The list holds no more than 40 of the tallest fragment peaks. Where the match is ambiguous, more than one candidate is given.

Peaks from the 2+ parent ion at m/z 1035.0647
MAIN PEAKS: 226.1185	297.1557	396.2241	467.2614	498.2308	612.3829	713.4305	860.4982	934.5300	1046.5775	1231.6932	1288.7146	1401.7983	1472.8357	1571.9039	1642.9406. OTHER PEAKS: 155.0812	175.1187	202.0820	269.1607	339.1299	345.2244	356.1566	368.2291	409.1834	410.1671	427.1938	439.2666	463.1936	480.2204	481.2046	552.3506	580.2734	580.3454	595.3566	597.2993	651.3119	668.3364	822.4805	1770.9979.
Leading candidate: SNPGAAVAIGK[Carbamidomethyl]WFTPGLGLR - very likely
Mods: carbamidomethylation on K11
Mass error: -3.4 ppm
Matched intensity: 93%
Measured neutral mass: 2068.115 Da
Matched peaks: 1288.71 (y11), 1472.84 (y13), 1401.80 (y12), 1046.58 (y9), 612.38 (y6), 297.16 (internal-PGAA), 1571.90 (y14), 226.12 (internal-PGA), 860.50 (y8), 467.26 (internal-PGAAVA), 934.53 (y18++), 396.22 (internal-PGAAV), 1642.94 (y15), 713.43 (y7), 498.23 (b6), 1231.69 (y10), 481.20 (b6-NH3), 597.30 (b7), 202.08 (b2), 480.22 (b6-H2O), 668.34 (b8), 580.27 (b7-NH3), 410.17 (b5-NH3), 427.19 (b5), 339.13 (b4-NH3), 175.12 (y1), 651.31 (b8-NH3), 1771.00 (y17), 595.36 (y6-NH3), 155.08 (internal-PG), 356.16 (b4), 409.18 (b5-H2O), 345.22 (y3)

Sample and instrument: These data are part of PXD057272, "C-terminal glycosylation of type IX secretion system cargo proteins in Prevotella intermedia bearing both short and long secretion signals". Sampled organism(s): Prevotella intermedia ATCC 25611 = DSM 20706. The digest was prepared with trypsin. Spectrometer: Orbitrap Fusion Lumos.